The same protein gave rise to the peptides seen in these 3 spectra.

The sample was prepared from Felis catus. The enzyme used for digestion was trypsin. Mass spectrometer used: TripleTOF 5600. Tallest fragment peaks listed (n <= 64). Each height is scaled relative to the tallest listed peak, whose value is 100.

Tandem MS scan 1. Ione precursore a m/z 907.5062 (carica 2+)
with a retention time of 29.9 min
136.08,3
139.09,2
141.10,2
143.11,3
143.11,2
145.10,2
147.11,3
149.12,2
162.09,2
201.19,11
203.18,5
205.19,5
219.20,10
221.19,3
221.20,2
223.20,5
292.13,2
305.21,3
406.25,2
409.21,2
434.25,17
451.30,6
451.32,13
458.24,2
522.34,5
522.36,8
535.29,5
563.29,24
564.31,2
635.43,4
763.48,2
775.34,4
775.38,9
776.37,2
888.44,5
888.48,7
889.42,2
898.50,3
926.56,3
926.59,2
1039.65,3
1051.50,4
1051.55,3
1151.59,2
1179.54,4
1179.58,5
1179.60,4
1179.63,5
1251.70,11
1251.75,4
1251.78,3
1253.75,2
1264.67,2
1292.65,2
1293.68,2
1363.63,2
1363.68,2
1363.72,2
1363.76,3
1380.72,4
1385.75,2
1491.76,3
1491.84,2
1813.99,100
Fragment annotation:
| m/z | ion |
|---|---|
| 451.32 | y1 |
| 522.36 | y2 |
| 635.43 | y3 |
| 763.48 | y4 |
| 926.56 | y5 |
| 1039.65 | y6 |
| 1251.70 | y8 |
| 434.25 | b1 |
| 563.29 | b2 |
| 775.38 | b4 |
| 888.44 | b5 |
| 1051.50 | b6 |
| 1179.58 | b7 |
| 1292.65 | b8 |
| 1363.72 | b9 |
| 1363.76 | y9-NH3 |
| 406.25 | a1 |
| 535.29 | a2 |
| 1264.67 | a8 |
| 898.50 | parent-H2O++ |
| 1813.99 | parent |
| 136.08 | immonium Y |
First choice: [iTRAQ8plex]-EEPDIYQIAK[iTRAQ8plex]
Estimated probability: 0.99

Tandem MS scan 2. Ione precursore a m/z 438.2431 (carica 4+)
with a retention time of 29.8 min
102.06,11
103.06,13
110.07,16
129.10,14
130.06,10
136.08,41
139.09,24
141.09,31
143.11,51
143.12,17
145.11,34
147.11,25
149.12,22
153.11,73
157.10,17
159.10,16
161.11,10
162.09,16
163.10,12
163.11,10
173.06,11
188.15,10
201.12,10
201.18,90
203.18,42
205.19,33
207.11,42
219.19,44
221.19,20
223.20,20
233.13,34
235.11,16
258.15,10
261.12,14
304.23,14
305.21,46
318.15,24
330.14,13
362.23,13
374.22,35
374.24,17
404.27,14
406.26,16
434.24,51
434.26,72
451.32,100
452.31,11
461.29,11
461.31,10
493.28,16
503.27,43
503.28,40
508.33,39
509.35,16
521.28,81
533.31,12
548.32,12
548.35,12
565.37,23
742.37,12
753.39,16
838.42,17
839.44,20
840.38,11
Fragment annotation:
| m/z | ion |
|---|---|
| 451.32 | y1 |
| 565.37 | y2 |
| 434.26 | b1 |
| 521.28 | b2 |
| 838.42 | b5 |
| 548.32 | y2-NH3 |
| 503.28 | b2-H2O |
| 406.26 | a1 |
| 493.28 | a2 |
| 102.06 | immonium E |
| 136.08 | immonium Y |
First choice: [iTRAQ8plex]-ESPYGLSFNK[iTRAQ8plex]
Estimated probability: 0.99

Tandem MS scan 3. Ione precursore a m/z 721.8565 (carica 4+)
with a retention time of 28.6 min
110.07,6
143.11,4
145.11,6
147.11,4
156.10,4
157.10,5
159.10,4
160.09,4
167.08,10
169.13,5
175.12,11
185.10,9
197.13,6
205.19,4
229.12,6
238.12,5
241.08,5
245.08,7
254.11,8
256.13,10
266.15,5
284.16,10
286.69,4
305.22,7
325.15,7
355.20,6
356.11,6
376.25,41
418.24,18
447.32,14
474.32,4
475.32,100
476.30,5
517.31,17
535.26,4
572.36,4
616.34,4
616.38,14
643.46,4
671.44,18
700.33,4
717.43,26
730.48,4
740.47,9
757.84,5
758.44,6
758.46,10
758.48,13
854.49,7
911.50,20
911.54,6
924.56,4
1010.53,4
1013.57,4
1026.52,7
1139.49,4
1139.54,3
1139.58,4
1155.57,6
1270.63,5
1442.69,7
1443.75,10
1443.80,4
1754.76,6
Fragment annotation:
| m/z | ion |
|---|---|
| 175.12 | y1 |
| 418.24 | y4 |
| 517.31 | y5 |
| 616.38 | y6 |
| 717.43 | y7 |
| 854.49 | y8 |
| 911.50 | y9 |
| 1026.52 | y10 |
| 1155.57 | y11 |
| 700.33 | y13++ |
| 757.84 | y14++ |
| 376.25 | b1 |
| 475.32 | b2 |
| 572.36 | b3 |
| 671.44 | b4 |
| 758.46 | b5 |
| 1754.76 | y16-H2O |
| 740.47 | b5-H2O |
| 924.56 | b7-H2O |
| 447.32 | a2 |
| 730.48 | a5 |
| 169.13 | int(VP-CO) |
| 197.13 | int(VP) |
| 238.12 | int(PSA-H2O) |
| 256.13 | int(PSA) |
| 284.16 | int(PVS) |
| 355.20 | int(PSAV) |
| 110.07 | immonium H |
First choice: [iTRAQ8plex]-AVPVSPSAVEEDEDEDGHTVVATAR
Estimated probability: 0.99

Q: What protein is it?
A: Tight junction protein 1 (TJP1, A0ABI7WLL3).